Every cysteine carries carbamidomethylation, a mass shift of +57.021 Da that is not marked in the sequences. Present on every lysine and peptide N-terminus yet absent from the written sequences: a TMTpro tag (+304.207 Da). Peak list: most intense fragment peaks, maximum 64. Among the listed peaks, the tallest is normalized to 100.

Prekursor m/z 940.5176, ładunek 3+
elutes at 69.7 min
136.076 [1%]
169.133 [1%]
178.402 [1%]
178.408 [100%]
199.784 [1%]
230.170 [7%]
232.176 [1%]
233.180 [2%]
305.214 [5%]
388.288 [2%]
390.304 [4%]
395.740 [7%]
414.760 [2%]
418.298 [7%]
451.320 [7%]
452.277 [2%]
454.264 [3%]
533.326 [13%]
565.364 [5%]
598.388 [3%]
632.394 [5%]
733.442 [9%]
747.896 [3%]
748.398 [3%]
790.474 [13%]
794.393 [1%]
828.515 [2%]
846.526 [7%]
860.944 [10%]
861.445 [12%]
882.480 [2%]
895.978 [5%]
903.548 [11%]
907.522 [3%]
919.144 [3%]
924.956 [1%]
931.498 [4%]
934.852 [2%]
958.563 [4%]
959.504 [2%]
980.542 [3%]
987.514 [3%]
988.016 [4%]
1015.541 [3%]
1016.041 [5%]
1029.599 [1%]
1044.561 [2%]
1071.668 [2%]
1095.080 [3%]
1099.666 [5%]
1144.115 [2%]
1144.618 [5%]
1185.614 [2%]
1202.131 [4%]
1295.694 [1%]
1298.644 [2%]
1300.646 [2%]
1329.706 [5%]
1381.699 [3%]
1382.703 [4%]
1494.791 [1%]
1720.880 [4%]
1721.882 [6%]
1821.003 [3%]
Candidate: LDVTLGPVPEIGGSEAPAPQNK, carrying a sodium ion in place of a proton (+21.982 Da) at an undetermined site (prob. 90%)
Taxon: Homo sapiens
Precursor neutral mass: 2818.531 Da
Matched peaks: 451.320 y1 | 565.364 y2 | 790.474 y4 | 395.740 y4(2+) | 958.563 y6 | 1029.599 y7 | 1381.699 y11 | 1494.791 y12 | 747.896 y12(2+) | 1720.880 y14 | 860.944 y14(2+) | 987.514 y17(2+) | 1144.115 y20(2+) | 418.298 b1 | 533.326 b2 | 632.394 b3 | 733.442 b4 | 846.526 b5 | 903.548 b6 | 1099.666 b8 | 828.515 b5-H2O | 390.304 a1 | 1071.668 a8 | 934.852 prec-NH3(3+) | 305.214 tag ion | 748.398 y12(2+) isotope | 861.445 y14(2+) isotope | 988.016 y17(2+) isotope | 1382.703 y11 isotope | 1721.882 y14 isotope

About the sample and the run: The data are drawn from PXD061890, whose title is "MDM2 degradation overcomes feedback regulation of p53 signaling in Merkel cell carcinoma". Sample organism: Homo sapiens. Protease for the digest: trypsin. Instrument: Orbitrap Fusion Lumos, HCD.